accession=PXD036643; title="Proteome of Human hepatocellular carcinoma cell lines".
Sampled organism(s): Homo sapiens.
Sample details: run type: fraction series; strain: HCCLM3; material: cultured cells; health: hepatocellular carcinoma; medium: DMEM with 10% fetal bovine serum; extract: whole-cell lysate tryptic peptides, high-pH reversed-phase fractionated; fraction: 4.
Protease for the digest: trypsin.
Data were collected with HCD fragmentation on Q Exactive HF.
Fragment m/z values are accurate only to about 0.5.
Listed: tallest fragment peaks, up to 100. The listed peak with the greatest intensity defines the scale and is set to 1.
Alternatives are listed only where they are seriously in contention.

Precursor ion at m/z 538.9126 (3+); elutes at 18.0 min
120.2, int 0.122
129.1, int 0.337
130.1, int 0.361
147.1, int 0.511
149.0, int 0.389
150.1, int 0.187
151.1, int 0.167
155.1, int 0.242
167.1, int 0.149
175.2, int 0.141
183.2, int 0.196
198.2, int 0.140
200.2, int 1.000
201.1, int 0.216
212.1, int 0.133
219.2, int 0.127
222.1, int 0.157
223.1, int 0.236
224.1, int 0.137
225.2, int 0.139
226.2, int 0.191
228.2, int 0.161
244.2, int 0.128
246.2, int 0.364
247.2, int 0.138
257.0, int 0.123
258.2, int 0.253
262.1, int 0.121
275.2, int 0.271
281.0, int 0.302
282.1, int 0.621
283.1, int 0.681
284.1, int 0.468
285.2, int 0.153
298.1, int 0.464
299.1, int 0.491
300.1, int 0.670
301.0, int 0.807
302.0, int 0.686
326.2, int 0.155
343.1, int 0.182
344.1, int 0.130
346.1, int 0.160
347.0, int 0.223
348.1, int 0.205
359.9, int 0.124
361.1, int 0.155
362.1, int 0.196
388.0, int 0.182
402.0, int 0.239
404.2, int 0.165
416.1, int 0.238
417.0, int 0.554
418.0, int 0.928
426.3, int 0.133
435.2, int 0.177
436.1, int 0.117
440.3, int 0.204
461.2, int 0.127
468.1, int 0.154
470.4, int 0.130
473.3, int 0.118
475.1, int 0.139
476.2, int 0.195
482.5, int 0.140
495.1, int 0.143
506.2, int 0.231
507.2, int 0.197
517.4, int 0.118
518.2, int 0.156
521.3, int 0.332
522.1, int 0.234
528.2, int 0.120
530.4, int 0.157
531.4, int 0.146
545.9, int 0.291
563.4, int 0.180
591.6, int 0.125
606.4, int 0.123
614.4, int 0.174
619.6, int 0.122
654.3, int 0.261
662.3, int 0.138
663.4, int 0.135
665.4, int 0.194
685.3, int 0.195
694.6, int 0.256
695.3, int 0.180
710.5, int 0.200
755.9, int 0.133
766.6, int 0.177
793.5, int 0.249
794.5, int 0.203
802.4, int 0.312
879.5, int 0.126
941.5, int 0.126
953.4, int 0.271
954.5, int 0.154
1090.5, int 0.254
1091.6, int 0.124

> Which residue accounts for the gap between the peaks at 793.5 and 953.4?
Difference 159.9, in line with cysteine (C) with carbamidomethylation (residue mass 160.0).

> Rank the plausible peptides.
NIC(+57.02)HHC(+57.02)GAFNGTVK - very high, 99%

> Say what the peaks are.
147.1 is y1 +K | 246.2 is y2 +V | 347.0 is y3 +T | 404.2 is y4 +G | 518.2 is y5 +N | 665.4 is y6 +F | 793.5 is y8 +GA | 953.4 is y9 +C(+57.02) | 1090.5 is y10 +H | 545.9 is y10²⁺ | 614.4 is y11²⁺ +H | 694.6 is y12²⁺ +C(+57.02) | 662.3 is b5 | 440.3 is b7²⁺ +C(+57.02)G | 606.4 is b10²⁺ +AFN | 129.1 is y1-H2O | 200.2 is a2 | 228.2 is b2 or y2-H2O | 685.3 is b12²⁺ or y12-H2O²⁺ | 120.2 is imm F | 954.5 is y9 13C | 1091.6 is y10 13C

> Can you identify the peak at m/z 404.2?
The m/z 404.2 peak is y4, meaning the last 4 residues (GTVK), charge 1+.

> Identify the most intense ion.
The peak at m/z 200.2 is the ion a2, which here means the first 2 residues (NI), charge 1+, minus CO.

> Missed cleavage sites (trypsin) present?
There are none.

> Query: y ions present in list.
y1, y2, y3, y4, y5, y6, y8, y9, y10, y11 and y12.